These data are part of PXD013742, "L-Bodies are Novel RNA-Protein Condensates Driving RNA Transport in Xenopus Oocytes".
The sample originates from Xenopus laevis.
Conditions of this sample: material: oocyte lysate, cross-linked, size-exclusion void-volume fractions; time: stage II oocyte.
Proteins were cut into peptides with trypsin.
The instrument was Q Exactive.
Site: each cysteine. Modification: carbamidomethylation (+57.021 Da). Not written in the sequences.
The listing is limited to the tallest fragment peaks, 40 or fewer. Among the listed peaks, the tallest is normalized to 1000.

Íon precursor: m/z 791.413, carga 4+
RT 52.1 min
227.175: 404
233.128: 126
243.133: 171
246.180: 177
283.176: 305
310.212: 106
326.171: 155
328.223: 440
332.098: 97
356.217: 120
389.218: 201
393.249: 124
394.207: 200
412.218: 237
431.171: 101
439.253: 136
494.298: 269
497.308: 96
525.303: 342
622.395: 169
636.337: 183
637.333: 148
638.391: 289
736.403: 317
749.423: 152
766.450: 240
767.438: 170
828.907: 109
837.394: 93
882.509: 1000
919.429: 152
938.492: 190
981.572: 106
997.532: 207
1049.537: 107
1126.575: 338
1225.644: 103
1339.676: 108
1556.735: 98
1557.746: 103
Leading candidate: TIILEPGKEILQGDVGCNVEDPYKTFVK
Certainty: 90%
Formula: C142H228N34O45S
Intensity explained: 72%
Bonds covered: 12 of 27
Observed mass: 3161.623 Da
Residues the ladder does not order: T1-I3, L4-E9, I10-V15, G16-C17, P22-Y23, V27-K28
Peak labels:
246.180,y2
393.249,y3
494.298,y4
622.395,y5
882.509,y7
997.532,y8
1126.575,y9
1225.644,y10
1339.676,y11
1556.735,y13
328.223,b3
981.572,b9
767.438,y6-18
310.212,b3-18
227.175,internal II
243.133,internal LE
283.176,internal PGK
356.217,internal ILE
389.218,internal PYK
412.218,internal EPGK
431.171,internal VGCN
525.303,internal PGKEI
637.333,internal PYKTF
736.403,internal PYKTFV
1557.746,y13 13C